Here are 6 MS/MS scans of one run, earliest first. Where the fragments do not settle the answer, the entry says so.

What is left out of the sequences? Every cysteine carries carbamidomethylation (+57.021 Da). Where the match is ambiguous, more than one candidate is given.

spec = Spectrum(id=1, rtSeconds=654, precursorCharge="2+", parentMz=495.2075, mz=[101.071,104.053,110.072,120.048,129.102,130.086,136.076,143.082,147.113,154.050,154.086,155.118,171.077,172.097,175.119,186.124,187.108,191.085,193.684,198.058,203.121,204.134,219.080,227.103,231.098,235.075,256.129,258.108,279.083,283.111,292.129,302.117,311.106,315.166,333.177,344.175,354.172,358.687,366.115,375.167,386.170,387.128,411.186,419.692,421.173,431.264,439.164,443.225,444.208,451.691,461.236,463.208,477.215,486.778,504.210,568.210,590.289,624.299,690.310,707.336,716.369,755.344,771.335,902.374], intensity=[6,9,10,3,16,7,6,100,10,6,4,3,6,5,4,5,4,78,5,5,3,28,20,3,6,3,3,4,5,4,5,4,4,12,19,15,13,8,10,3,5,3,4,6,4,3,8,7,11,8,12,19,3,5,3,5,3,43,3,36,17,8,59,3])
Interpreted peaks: 101.07 (immonium Q), 104.05 (immonium M), 129.10 (y1-H2O), 130.09 (y1-NH3), 136.08 (immonium Y), 147.11 (y1), 186.12 (y2-H2O), 187.11 (y2-NH3), 191.09 (a2), 204.13 (y2), 219.08 (b2), 258.11 (int. QE), 279.08 (int. MM(ox)), 283.11 (int. M(ox)Y-CO), 292.13 (int. YQ), 302.12 (b3-CH4SO), 311.11 (int. M(ox)Y), 315.17 (y3-H2O), 333.18 (y3), 354.17 (y6-CH4SO++), 366.12 (b3), 386.17 (y6++), 419.69 (y7-CH4SO++), 421.17 (int. YQE), 439.16 (int. M(ox)YQ), 443.23 (y4-H2O), 444.21 (y4-NH3), 451.69 (y7++), 461.24 (y4), 463.21 (precursor-CH4SO++), 568.21 (int. M(ox)YQE), 624.30 (y5), 707.34 (y6-CH4SO), 771.34 (y6), 902.37 (y7)
Suggested sequence: SMM(ox)YQEGK
Posterior probability: 0.99
Mods: oxidation on M3; Source protein: Antithrombin-III (SERPINC1, P01008); Species: Homo sapiens; Order not shown by the fragments: none

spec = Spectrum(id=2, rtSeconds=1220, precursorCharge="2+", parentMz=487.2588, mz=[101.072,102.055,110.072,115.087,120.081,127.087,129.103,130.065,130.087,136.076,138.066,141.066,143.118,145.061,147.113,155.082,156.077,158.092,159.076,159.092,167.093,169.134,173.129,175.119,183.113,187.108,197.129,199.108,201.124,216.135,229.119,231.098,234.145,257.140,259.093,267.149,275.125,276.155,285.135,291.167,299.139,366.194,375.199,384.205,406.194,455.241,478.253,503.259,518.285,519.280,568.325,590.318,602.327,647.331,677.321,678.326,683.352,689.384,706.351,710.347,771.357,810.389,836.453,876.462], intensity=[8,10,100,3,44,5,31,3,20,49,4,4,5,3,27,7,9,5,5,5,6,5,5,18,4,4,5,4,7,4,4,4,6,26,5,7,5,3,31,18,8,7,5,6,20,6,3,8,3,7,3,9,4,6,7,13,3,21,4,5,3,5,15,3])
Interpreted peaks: 110.07 (immonium H), 120.08 (immonium F), 129.10 (y1-H2O), 130.09 (y1-NH3), 145.06 (int. GS), 147.11 (y1), 201.12 (int. LN(deam)-CO), 216.14 (y2-H2O), 229.12 (int. LN(deam)), 234.15 (y2), 257.14 (a2), 285.14 (b2), 291.17 (y3), 366.19 (b3-H2O), 384.21 (b3), 406.19 (y4), 455.24 (b4), 478.25 (precursor-H2O++), 519.28 (y5), 568.33 (b5), 590.32 (y6), 683.35 (b6), 689.38 (y7), 836.45 (y8)
Suggested sequence: HFVALN(deam)GSK
Posterior probability: 0.99
Mods: deamidation on N6; Source protein: Complement C2 (C2, P06681); Species: Homo sapiens; Order not shown by the fragments: none

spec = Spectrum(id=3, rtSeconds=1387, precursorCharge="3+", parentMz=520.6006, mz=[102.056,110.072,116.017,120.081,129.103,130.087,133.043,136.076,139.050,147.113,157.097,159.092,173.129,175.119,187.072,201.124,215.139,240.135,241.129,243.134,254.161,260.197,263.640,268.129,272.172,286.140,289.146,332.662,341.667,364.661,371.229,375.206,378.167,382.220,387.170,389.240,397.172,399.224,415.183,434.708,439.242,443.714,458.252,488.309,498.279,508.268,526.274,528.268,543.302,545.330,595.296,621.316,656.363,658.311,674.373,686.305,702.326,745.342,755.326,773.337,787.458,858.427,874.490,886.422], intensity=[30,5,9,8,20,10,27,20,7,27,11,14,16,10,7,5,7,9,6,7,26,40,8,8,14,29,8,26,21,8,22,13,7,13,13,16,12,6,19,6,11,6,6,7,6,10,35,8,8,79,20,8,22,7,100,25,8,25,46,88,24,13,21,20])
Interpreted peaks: 102.06 (immonium E), 129.10 (y1-H2O), 130.09 (y1-NH3), 133.04 (immonium C(cam)), 147.11 (y1), 157.10 (int. GV), 173.13 (int. SL-CO), 187.07 (int. EG), 201.12 (int. SL), 215.14 (int. LE-CO), 243.13 (int. LE), 254.16 (b2), 260.20 (y2), 263.64 (b5++), 268.13 (int. EGV-H2O), 286.14 (int. EGV), 371.23 (y3-H2O), 378.17 (b7-H2O++), 382.22 (b3), 387.17 (b7++), 389.24 (y3), 399.22 (int. LEGV), 415.18 (int. EGVE), 434.71 (b8-H2O++), 439.24 (b4), 443.71 (b8++), 488.31 (y4), 498.28 (a5), 508.27 (b5-H2O), 526.27 (b5), 545.33 (y5), 656.36 (y6-H2O), 658.31 (a6), 674.37 (y6), 686.31 (b6), 745.34 (a7), 755.33 (b7-H2O), 773.34 (b7), 787.46 (y7), 858.43 (a8), 874.49 (y8), 886.42 (b8)
Suggested sequence: RPQGSCSLEGVEIK
Posterior probability: 0.99
Mods: only the fixed ones; Source protein: Complement factor B (CFB, P00751); Species: Homo sapiens; Order not shown by the fragments: R1-P2

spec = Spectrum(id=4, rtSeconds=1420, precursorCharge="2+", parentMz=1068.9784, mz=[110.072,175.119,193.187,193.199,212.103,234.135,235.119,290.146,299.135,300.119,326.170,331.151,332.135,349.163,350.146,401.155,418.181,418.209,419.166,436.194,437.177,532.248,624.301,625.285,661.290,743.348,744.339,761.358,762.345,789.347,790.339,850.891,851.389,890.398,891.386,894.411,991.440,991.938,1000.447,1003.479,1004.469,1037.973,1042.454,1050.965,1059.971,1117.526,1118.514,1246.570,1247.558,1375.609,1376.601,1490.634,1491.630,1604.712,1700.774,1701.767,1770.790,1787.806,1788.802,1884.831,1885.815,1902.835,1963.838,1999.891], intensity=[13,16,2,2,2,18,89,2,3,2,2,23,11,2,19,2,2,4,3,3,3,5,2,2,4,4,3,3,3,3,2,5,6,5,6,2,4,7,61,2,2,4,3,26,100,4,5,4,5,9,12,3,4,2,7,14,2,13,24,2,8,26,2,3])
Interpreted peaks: 110.07 (immonium H), 175.12 (y1), 235.12 (b2), 290.15 (y2), 300.12 (int. PN(deam)S), 326.17 (int. PLD), 332.14 (b3-H2O), 350.15 (b3), 418.21 (y3), 419.17 (b4-H2O), 437.18 (b4), 532.25 (y4), 625.29 (int. PN(deam)SPLD), 661.29 (y5), 744.34 (b7-H2O), 762.35 (b7), 789.35 (y6), 850.89 (y14++), 851.39 (y14++ isotope), 890.40 (y7), 891.39 (b8), 894.41 (y15++), 991.44 (y17-H2O++), 991.94 (y17-NH3++), 1000.45 (y17++), 1003.48 (y8), 1059.97 (precursor-H2O++), 1117.53 (y9), 1246.57 (y10), 1247.56 (b11), 1375.61 (y11), 1376.60 (y11 isotope), 1490.63 (y12), 1491.63 (y12 isotope), 1700.77 (y14), 1701.77 (y14 isotope), 1770.79 (y15-NH3), 1787.81 (y15), 1788.80 (y15 isotope), 1884.83 (y16-H2O), 1885.82 (y16-NH3), 1902.84 (y16), 1999.89 (y17)
Suggested sequence: HPN(deam)SPLDEENLTQENQDR
Posterior probability: 0.80
Alternative assignments: HPNSPLDEENLTQ(deam)ENQDR, probability 0.20
The doubt is over which residue is modified.
Source protein: Alpha-1-antichymotrypsin (SERPINA3, P01011); Species: Homo sapiens

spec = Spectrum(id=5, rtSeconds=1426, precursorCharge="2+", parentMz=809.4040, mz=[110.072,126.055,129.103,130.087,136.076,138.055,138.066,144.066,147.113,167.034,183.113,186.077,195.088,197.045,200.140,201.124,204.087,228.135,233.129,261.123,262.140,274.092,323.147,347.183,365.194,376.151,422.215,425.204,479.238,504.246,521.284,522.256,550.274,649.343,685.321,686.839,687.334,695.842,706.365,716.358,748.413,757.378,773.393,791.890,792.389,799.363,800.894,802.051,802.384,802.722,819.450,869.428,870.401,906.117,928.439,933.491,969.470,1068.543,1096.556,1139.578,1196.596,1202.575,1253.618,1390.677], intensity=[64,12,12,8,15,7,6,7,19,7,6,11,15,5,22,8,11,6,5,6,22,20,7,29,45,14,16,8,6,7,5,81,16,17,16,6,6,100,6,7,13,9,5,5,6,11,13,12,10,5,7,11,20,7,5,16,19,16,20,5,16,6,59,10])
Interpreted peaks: 110.07 (immonium H), 129.10 (y1-H2O), 130.09 (y1-NH3), 136.08 (immonium Y), 147.11 (y1), 195.09 (int. HG), 200.14 (a2), 228.14 (b2), 233.13 (int. YP-CO), 261.12 (int. YP), 262.14 (y2), 323.15 (int. HGGA), 347.18 (b3-H2O), 365.19 (b3), 376.15 (int. PYD), 422.22 (b4), 425.20 (y3), 479.24 (b5), 504.25 (y4-H2O), 522.26 (y4), 550.27 (b6), 649.34 (b7), 685.32 (y5), 686.84 (y13-H2O++), 687.33 (y13-NH3++), 695.84 (y13++), 748.41 (b8), 799.36 (y6), 800.89 (precursor-NH3++), 819.45 (b9), 870.40 (y7), 933.49 (b10), 969.47 (y8), 1068.54 (y9), 1096.56 (b11), 1139.58 (y10), 1196.60 (y11), 1253.62 (y12), 1390.68 (y13)
Suggested sequence: NLHGGAVVANYPYDK
Posterior probability: 0.99
Mods: none; Source protein: Carboxypeptidase N catalytic chain (CPN1, P15169); Species: Homo sapiens; Order not shown by the fragments: N1-L2

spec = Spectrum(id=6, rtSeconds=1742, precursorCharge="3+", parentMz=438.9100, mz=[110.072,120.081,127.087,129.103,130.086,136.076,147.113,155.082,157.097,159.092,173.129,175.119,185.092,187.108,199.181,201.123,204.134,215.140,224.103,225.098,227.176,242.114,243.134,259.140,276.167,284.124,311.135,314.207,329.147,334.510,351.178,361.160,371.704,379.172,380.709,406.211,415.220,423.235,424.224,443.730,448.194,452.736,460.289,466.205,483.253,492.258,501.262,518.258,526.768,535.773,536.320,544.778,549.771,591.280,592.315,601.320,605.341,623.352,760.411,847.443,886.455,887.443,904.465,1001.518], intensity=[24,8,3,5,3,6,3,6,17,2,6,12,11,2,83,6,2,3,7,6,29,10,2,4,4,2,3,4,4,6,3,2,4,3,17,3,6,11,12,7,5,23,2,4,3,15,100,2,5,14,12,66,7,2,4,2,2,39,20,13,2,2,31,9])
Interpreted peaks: 110.07 (immonium H), 120.08 (immonium F), 127.09 (int. PG-CO), 155.08 (int. PG), 157.10 (int. SP-CO), 173.13 (int. LS-CO), 175.12 (y1), 185.09 (int. SP), 199.18 (a2), 201.12 (int. LS), 224.10 (int. SPG-H2O), 225.10 (int. SH), 227.18 (b2), 242.11 (int. SPG), 259.14 (y2-NH3), 276.17 (y2), 314.21 (b3), 329.15 (int. SPGS), 334.51 (y9+++), 371.70 (y6-H2O++), 379.17 (int. PGSH), 380.71 (y6++), 406.21 (y3-NH3), 415.22 (y7-H2O++), 423.24 (y3), 424.22 (y7++), 443.73 (y8-H2O++), 452.74 (y8++), 466.21 (int. PGSHS), 492.26 (y9-H2O++), 501.26 (y9++), 535.77 (y10-H2O++), 536.32 (y4), 544.78 (y10++), 592.32 (y11-H2O++), 601.32 (y11++), 605.34 (y5-H2O), 623.35 (y5), 760.41 (y6), 847.44 (y7), 886.46 (y8-H2O), 887.44 (y8-NH3), 904.47 (y8), 1001.52 (y9)
Suggested sequence: LLSPGSHSLFTR
Posterior probability: 0.99
Mods: none; Source protein: Cholinesterase (BCHE, P06276); Species: Homo sapiens; Order not shown by the fragments: none

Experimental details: The sample originates from Homo sapiens. The sample: material: blood plasma. The peptide ions were fragmented by HCD.